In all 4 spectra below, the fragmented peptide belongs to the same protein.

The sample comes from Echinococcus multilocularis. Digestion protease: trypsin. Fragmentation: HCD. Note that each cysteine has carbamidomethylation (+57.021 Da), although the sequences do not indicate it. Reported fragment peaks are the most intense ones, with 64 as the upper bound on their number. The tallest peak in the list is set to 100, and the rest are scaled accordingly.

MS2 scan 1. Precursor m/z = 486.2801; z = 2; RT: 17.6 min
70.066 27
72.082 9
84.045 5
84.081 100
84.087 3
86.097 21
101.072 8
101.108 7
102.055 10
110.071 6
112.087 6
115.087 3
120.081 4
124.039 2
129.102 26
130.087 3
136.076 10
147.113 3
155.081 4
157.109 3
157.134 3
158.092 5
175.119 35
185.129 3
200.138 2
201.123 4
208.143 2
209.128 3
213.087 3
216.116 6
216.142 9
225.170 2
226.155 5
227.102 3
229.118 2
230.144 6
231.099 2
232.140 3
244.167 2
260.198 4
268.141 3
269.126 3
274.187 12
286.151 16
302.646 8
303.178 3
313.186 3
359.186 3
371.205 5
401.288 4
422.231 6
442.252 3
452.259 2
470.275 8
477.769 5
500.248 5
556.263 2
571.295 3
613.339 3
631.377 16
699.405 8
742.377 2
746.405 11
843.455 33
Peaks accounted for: y1 +R at 175.12; y3 +LL at 401.29; y5 +TE at 631.38; y6 +D at 746.41; y7 +P at 843.46; y7^2+ at 422.23; b2 +KP at 226.16; y1-H2O at 157.11; y1-NH3 at 158.09; b2-H2O at 208.14; b2-NH3 at 209.13; a1 at 101.11; a3 at 313.19; p-NH3^2+ at 477.77; int(PDTEL) at 556.26; imm P at 70.07; imm E-H2O at 84.05; imm K-NH3 at 84.08; imm L/I at 86.10; imm E at 102.06; imm R-NH3 at 112.09
Best match: KPDTELLR, 99%

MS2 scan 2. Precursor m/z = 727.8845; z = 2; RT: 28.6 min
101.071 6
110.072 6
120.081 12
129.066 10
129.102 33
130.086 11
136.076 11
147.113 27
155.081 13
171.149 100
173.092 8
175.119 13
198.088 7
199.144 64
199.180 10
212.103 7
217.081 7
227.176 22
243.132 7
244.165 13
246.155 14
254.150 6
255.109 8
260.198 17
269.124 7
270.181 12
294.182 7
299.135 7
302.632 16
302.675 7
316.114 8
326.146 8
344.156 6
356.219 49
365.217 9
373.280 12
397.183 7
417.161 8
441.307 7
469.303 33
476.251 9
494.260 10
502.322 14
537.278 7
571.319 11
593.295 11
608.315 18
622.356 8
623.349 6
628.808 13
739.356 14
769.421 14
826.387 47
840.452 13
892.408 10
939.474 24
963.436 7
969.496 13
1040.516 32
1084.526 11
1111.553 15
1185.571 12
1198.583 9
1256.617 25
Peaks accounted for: y1 +K at 147.11; y2 +F at 294.18; y3 +A at 365.22; y4 +E at 494.26; y5 +K at 622.36; y6 +F at 769.42; y7 +A at 840.45; y8 +E at 969.50; y9 +D at 1084.53; y10 +T at 1185.57; y10^2+ at 593.30; y11 +A at 1256.62; y11^2+ at 628.81; b2 +VV at 199.14; b3 +A at 270.18; y1-H2O at 129.10; y1-NH3 at 130.09; y4-H2O at 476.25; a2 at 171.15; int(DEA) at 316.11; int(ATDE) at 417.16; imm F at 120.08
Best match: VVATDEAFKEAFK, 90%

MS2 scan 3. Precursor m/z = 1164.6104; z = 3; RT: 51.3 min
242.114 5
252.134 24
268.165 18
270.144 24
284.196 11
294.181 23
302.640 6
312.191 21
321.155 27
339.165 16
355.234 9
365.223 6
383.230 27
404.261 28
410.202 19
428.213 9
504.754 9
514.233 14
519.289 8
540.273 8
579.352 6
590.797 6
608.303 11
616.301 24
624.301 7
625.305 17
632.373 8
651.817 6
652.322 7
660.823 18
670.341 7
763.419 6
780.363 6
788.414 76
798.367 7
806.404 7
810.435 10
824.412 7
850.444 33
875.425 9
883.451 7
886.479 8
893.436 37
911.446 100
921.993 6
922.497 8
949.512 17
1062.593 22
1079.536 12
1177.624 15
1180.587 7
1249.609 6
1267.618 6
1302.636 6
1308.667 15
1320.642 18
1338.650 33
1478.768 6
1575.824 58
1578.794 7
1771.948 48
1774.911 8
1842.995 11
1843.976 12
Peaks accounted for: y3 +KTR at 404.26; y4 +D at 519.29; y5 +L at 632.37; y6 +M at 763.42; y7 +S at 850.44; y8 +V at 949.51; y9 +L at 1062.59; y10 +D at 1177.62; y11 +M at 1308.67; y13 +GL at 1478.77; y14 +P at 1575.82; y14^2+ at 788.41; y16 +PV at 1771.95; y16^2+ at 886.48; y17 +A at 1843.00; y17^2+ at 921.99; b3 +SPG at 242.11; b4 +P at 339.17; b7 +PST at 624.30; b9 +SS at 798.37; b10 +I at 911.45; b12 +PA at 1079.54; b13 +T at 1180.59; b14 +S at 1267.62; b15 +A at 1338.65; b4-H2O at 321.16; b10-H2O at 893.44; b14-H2O at 1249.61; b15-H2O at 1320.64; a10 at 883.45; int(PGP) at 252.13; int(APV) at 268.17; int(PAT) at 270.14; int(PVP) at 294.18; int(PTI) at 312.19; int(IPAT) at 383.23; int(PATSA) at 428.21; int(PGLMD) at 514.23; int(PTIAPV) at 579.35; y17^2+ isotope at 922.50
Best match: SPGPPSTSSIPATSAPTIAPVPGLMDLVSMLDKTR, 95%

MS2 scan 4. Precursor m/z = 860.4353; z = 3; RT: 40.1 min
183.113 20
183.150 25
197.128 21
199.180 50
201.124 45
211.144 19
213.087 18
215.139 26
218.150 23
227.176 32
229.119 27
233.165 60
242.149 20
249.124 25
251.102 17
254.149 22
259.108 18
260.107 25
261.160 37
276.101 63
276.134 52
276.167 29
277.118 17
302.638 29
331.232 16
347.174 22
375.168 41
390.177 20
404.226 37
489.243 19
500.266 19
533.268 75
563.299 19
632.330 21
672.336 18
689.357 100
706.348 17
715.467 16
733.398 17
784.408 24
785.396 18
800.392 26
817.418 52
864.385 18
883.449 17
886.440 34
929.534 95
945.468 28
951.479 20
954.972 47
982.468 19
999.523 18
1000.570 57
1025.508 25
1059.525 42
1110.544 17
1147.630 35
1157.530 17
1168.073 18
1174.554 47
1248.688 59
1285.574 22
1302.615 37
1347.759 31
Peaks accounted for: y2 +TR at 276.17; y3 +Q at 404.23; y4 +E at 533.27; y5 +V at 632.33; y6 +G at 689.36; y7 +Q at 817.42; y8 +Q at 945.47; y9 +N at 1059.53; y10 +D at 1174.55; y11 +Q at 1302.62; b2 +FQ at 276.13; b3 +N at 390.18; b4 +V at 489.24; y6-NH3 at 672.34; y7-NH3 at 800.39; y10-NH3 at 1157.53; y11-NH3 at 1285.57; b2-NH3 at 259.11; b7-H2O at 785.40; b8-H2O at 886.44; b9-H2O at 999.52
Best match: FQNVNSITIFIQDNQQGVEQTR, 99%

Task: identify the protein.
Thioredoxin protein 1 (EmuJ_000317800, A0A068XUY7).

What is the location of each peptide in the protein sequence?
VVATDEAFKEAFK (5-17), KPDTELLR (95-102), SPGPPSTSSIPATSAPTIAPVPGLMDLVSMLDKTR (111-145), FQNVNSITIFIQDNQQGVEQTR (248-269).

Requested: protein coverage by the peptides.
78 of 301 residues; coverage 26%.